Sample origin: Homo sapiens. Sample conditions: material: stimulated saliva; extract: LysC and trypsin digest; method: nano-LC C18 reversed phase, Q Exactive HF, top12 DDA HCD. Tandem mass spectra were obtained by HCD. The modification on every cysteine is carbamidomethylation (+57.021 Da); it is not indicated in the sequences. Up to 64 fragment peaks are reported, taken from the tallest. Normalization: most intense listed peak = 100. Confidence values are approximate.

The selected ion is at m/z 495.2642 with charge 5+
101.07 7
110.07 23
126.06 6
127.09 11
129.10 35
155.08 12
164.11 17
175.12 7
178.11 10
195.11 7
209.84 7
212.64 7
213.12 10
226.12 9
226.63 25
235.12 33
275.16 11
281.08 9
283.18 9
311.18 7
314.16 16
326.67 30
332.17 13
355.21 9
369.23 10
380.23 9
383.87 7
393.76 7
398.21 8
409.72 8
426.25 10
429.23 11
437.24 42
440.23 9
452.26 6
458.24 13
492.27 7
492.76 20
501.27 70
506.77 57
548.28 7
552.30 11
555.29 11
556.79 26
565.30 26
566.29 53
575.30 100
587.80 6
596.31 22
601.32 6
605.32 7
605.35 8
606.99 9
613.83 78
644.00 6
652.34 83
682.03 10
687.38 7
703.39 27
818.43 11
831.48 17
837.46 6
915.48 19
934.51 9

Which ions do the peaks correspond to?
y1 +R (175.12), y3 +PP (369.23), y8(2+) (437.24), y9(2+) +Q (501.27), y10(2+) +Q (565.30), y11(2+) +P (613.83), y17(3+) (606.99), y19(3+) +PQ (682.03), b2 +HP (235.12), b3 +P (332.17), b4 +P (429.23), b11(2+) (575.30), b11(3+) (383.87), y5-NH3 (605.35), y9-NH3(2+) (492.76), y10-NH3(2+) (556.79), y11-NH3(2+) (605.32), b3-H2O (314.16), b11-H2O(2+) (566.29), internal-GP-CO (127.09), internal-GP (155.08), internal-PP (195.11), internal-PQ (226.12), internal-GRP (311.18), immonium Q (101.07), immonium H (110.07)

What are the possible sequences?
HPPPPQGRPQGPPQQGGHPRPPR - 0.99

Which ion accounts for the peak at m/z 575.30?
Ion: b11(2+). m/z: 575.30. Corresponds to the first 11 residues (HPPPPQGRPQG), charge 2+.

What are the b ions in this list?
b2, b3, b4 and b11.